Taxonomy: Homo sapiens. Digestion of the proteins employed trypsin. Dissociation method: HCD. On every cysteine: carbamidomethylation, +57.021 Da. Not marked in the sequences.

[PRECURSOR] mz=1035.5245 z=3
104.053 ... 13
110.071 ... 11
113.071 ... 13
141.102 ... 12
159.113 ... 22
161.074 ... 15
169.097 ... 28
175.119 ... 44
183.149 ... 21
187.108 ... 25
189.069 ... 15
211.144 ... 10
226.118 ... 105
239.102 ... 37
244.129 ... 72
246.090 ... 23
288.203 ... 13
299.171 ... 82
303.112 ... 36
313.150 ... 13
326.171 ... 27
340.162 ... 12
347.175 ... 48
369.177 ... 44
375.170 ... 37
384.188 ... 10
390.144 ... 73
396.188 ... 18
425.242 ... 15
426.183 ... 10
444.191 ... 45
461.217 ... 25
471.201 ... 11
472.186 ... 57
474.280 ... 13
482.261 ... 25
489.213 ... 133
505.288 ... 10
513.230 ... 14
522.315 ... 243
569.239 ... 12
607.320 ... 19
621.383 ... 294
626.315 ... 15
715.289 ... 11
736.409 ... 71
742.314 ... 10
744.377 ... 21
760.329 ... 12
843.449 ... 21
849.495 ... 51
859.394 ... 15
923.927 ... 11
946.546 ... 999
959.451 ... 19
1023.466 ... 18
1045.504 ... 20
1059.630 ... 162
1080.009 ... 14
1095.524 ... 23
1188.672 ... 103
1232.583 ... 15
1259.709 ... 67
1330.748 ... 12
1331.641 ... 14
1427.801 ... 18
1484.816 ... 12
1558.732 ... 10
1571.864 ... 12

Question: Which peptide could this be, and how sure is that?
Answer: VSGMNPSSVVHHVSDSGPAAELPLDVPHIR (high, 99%)

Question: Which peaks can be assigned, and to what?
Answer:
946.546	y8
621.383	y5
522.315	y4
1059.630	y9
489.213	b5
226.118	b3-H2O
1188.672	y10
390.144	internal SGMN
244.129	b3
736.409	y6
1259.709	y11
472.186	b5-NH3
849.495	y7
347.175	a4
369.177	internal PAAE
175.119	y1
375.170	b4
303.112	internal GMN
169.097	b2-H2O
326.171	internal PLD
482.261	internal PAAEL
461.217	a5
187.108	b2
1095.524	b11
246.090	internal MN
159.113	a2
183.149	internal LP-CO
607.320	internal PSSVVH
1427.801	y13
1023.466	b21++
425.242	internal PLDV
1232.583	b12
189.069	internal GM
859.394	b9
161.074	internal GM-CO
1080.009	b22++
1331.641	b13
104.053	imm. M
313.150	internal SGPA
288.203	y2
1571.864	y15
1484.816	y14
1330.748	y12
569.239	b6-NH3
760.329	b8
110.071	imm. H
471.201	b5-H2O
505.288	y4-NH3
742.314	b8-H2O
211.144	internal LP

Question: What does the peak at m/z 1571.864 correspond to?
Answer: Identity of m/z 1571.864: y15 - the last 15 residues (SGPAAELPLDVPHIR), charge 1+.

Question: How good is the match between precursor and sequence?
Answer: Calc. m/z 1035.5242, error +0.2 ppm.

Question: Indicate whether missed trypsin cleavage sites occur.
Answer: Zero.

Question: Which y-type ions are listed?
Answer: y1, y2, y4, y5, y6, y7, y8, y9, y10, y11, y12, y13, y14 and y15.